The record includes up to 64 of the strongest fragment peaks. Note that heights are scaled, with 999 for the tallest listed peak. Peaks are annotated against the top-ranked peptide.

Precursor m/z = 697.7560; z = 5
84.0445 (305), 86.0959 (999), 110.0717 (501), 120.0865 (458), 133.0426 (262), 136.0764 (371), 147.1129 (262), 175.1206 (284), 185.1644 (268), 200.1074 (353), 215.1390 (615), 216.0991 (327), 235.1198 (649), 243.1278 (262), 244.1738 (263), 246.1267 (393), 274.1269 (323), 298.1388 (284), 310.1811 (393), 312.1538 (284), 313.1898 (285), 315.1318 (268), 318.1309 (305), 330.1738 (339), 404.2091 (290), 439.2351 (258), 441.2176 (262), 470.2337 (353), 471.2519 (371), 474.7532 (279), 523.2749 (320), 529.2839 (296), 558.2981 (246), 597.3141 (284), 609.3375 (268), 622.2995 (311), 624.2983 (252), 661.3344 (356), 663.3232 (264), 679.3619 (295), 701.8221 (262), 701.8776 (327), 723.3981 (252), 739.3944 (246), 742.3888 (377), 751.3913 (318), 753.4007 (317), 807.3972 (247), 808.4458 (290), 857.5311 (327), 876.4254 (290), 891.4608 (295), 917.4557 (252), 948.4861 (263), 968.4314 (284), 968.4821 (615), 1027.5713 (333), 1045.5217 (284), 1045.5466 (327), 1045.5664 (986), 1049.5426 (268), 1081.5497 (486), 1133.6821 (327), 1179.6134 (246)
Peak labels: {"147.1129": "y1 +K", "310.1811": "y2 +Y", "597.3141": "y4 +TW", "948.4861": "y7 +HTI", "474.7532": "y7++", "1045.5466": "y8 +P", "523.2749": "y8++", "751.3913": "y13++", "1081.5497": "y30+++", "742.3888": "y13-H2O++", "312.1538": "b3-H2O", "215.1390": "a2", "84.0445": "imm E-H2O", "86.0959": "imm L/I", "110.0717": "imm H", "133.0426": "imm C(cam)", "136.0764": "imm Y"}
Top hit: IESSSASLANGHTLDLNC[Carbamidomethyl]LVASQAPHTITWYK (possible, 60%)
Measured neutral mass: 3483.744 Da

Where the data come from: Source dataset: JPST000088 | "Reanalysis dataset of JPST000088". Sample from Homo sapiens. Cleaved with trypsin. Instrument for these spectra: TripleTOF 5600.